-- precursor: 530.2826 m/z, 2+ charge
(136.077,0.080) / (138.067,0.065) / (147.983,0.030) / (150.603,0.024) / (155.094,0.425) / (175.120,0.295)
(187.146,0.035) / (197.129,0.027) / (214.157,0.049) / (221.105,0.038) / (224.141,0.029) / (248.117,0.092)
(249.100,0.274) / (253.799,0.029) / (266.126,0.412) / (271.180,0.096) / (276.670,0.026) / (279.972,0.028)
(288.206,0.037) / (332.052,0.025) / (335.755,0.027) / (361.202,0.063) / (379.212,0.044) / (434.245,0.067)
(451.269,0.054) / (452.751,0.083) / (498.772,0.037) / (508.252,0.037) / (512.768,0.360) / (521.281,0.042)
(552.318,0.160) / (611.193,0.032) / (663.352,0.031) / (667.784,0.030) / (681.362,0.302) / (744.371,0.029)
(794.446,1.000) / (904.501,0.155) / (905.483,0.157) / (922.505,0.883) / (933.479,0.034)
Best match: HQIETYLR, confident
Modifications: none
Chemical formula: C47H74N14O14
Calculated mass: 1058.5509 Da
Bonds covered: 7 of 7
Protein match: Conserved oligomeric Golgi complex subunit 1 (LOC113503349, A0A7E5WK17)
Protein positions: 547-554
Residues whose order the peaks leave open: none
Fragment annotation:
136.077 → imm. Y
175.120 → y1+
248.117 → b2-H2O+
249.100 → b2-NH3+
266.126 → b2+
271.180 → y2-NH3+
288.206 → y2+
361.202 → b3-H2O+
379.212 → b3+
434.245 → y3-NH3+
451.269 → y3+
452.751 → y7-H2O++
508.252 → b4+
521.281 → p-H2O++
552.318 → y4+
663.352 → y5-H2O+
681.362 → y5+
794.446 → y6+
904.501 → y7-H2O+
905.483 → y7-NH3+
922.505 → y7+

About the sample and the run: organism=Trichoplusia ni. Conditions of this sample: strain: High Five cells; material: purified recombinant human UBR4/KCMF1/CALM1 complex with copurified insect proteins; extract: HisTrap affinity and size-exclusion purification. Protein cleavage by trypsin. Instrument: Orbitrap Exploris 480; fragmentation: HCD.